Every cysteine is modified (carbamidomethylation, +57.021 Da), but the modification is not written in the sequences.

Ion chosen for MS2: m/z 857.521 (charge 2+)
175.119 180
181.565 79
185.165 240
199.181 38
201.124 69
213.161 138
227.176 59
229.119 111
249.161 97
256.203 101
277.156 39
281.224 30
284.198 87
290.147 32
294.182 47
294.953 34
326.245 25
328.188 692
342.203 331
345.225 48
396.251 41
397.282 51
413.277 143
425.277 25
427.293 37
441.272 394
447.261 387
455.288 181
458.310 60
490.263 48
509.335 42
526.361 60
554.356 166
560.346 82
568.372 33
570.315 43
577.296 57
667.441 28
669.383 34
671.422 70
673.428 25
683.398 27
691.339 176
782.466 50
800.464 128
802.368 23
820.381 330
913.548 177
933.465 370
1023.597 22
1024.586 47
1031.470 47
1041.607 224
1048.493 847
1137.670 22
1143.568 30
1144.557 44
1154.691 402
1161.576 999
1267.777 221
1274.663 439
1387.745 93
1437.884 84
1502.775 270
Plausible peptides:
1) YIK[Acetyl]ILQLENVLK[Acetyl]R	90%
Modified residues: acetylation on K3 and acetylation on K12
Molecular formula: C80H136N20O21
Intensity explained: 25%
Stretches of unproven order: Y1-I2, N9-V10
Labelled peaks:
y1: 175.119
y2: 345.225
y3: 458.310
y5: 671.422
y6: 800.464
y7: 913.548
y8: 1041.607
y9: 1154.691
y10: 1267.777
y11: 1437.884
b2: 277.156
b3: 447.261
b4: 560.346
b5: 673.428
y8-H2O: 1023.597
y8-NH3: 1024.586
y9-NH3: 1137.670
a2: 249.161
int(IK[Acetyl]I): 397.282

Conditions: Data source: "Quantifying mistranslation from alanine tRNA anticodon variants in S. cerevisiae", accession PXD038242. Sample from Saccharomyces cerevisiae. The study measures how much alanine is wrongly incorporated into yeast proteins when cells express one of 57 alanine tRNAs with altered anticodons. Each strain carries a single-copy plasmid with one tRNA variant under doxycycline induction, and the proteome is analysed by LC-MS/MS to detect substitutions of the codon-specified amino acid by alanine. Sample conditions: material: cells; medium: medium lacking leucine and uracil. Proteolysis was carried out with trypsin. The mass spectrometer used was Orbitrap Eclipse, with HCD as the fragmentation method.